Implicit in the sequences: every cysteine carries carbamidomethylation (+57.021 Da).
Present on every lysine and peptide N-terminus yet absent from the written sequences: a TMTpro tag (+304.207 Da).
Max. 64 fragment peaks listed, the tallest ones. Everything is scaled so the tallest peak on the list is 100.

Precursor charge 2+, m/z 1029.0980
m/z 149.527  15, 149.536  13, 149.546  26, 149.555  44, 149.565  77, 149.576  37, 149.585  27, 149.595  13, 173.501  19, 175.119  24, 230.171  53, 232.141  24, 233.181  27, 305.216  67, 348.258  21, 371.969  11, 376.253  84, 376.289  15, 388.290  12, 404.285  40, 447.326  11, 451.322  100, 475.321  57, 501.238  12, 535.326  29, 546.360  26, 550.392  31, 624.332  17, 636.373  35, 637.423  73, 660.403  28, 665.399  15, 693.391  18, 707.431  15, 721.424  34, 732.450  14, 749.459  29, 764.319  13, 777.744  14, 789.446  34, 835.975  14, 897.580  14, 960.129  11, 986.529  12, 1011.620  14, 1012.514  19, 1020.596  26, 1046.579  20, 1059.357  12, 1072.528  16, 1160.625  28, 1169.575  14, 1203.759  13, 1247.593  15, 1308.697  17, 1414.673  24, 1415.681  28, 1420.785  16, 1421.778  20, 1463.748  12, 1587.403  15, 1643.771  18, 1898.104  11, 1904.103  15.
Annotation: 451.322 y1; 550.392 y2; 637.423 y3; 897.580 y5; 1011.620 y6; 376.253 b1; 475.321 b2; 546.360 b3; 660.403 b4; 789.446 b5; 1046.579 b8; 1160.625 b9; 1420.785 b11; 348.258 a1; 447.326 a2; 1020.596 precursor-NH3²⁺; 305.216 cleaved tag; 1421.778 b11+i
Potential peptides: {"AVANESGLNFISVK": "firm"}
Chemical formula: C80[13C]14H155N19[15N]4O27; Precursor error: +0.0 ppm; Intensity explained: 40%; Bond coverage: 10 of 13; Protein's organism: Mus musculus

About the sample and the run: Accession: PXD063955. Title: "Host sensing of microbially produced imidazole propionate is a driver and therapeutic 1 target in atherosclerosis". Organism(s): Mus musculus. Peptides were generated by digestion with trypsin. Fragmentation: HCD; instrument: Orbitrap Fusion.